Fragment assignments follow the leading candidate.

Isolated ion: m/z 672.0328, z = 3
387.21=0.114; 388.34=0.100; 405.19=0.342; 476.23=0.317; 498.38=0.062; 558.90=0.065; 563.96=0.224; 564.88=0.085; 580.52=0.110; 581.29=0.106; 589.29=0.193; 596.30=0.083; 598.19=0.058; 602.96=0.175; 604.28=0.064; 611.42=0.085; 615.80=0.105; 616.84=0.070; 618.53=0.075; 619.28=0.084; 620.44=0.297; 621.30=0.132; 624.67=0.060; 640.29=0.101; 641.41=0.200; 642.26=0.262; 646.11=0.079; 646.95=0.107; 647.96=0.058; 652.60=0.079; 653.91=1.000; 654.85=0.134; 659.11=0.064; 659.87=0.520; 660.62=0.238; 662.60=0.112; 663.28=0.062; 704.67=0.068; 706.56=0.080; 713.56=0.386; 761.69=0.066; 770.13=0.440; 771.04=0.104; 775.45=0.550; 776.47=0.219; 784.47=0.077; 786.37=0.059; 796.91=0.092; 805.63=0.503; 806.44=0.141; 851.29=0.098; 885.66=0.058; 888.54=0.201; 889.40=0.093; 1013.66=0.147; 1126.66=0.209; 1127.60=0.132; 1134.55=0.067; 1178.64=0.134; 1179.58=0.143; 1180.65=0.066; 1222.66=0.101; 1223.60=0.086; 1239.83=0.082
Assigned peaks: 405.19 y3, 476.23 y4, 589.29 y5, 775.45 y6, 888.54 y7, 615.80 y10^2, 786.37 y13^2, 784.47 b8, 885.66 b9, 1013.66 b10, 1126.66 b11, 563.96 b11^2, 1239.83 b12, 620.44 b12^2, 713.56 b13^2, 770.13 b14^2, 805.63 b15^2, 387.21 y3-18, 498.38 b10-18^2, 611.42 b12-18^2, 704.67 b13-18^2, 776.47 y6 13C, 889.40 y7 13C, 1127.60 b11 13C
Proposed peptide: GTGVQDLLTQLLWLAEEK
Probability: 0.99
Also possible: none close
Mass error: -0.8 ppm; Protein match: Translation initiation factor IF-2, chloroplastic (CHLRE_07g341850v5, A0A2K3DKN2); Position in protein: 592-609; Species: Chlamydomonas reinhardtii

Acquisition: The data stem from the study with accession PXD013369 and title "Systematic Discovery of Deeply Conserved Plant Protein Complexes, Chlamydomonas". The analysed material came from Chlamydomonas reinhardtii. The enzyme used for digestion was trypsin. Expect fragment mass errors of up to 0.5 m/z.